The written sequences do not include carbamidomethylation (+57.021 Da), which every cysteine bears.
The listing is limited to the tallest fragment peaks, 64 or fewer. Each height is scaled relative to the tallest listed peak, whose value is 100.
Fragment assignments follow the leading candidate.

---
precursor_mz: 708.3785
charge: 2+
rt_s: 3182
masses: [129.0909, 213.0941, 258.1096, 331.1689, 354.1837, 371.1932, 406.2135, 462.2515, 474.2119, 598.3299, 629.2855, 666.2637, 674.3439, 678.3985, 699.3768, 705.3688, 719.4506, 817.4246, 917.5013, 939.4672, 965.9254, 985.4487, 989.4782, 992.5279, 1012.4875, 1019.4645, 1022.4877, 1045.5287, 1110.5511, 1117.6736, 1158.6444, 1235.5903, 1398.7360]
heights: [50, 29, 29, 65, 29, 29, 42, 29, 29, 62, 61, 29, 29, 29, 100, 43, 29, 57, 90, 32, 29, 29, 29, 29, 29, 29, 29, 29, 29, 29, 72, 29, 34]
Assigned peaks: y3 +CVK = 406.2135 | y6 +ADL = 705.3688 | y8 +VI = 917.5013 | y10 +LQ = 1158.6444 | b2 +QE = 258.1096 | b3 +L = 371.1932 | b5 +QV = 598.3299 | b9-H2O = 992.5279 | precursor-H2O++ = 699.3768
ID: QELQVIADLCVK
Assignment confidence: 98%
Calculated mass: 1414.7490 Da
Error: -4.6 ppm
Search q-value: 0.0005
Taxon: Mus musculus
Order taken from the database: Q1-E2, A7-L9, C10-K12

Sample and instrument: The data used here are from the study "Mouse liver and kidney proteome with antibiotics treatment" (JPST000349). Material from Mus musculus was analysed. Cleavage enzyme: trypsin. Mass spectrometer used: TripleTOF 5600.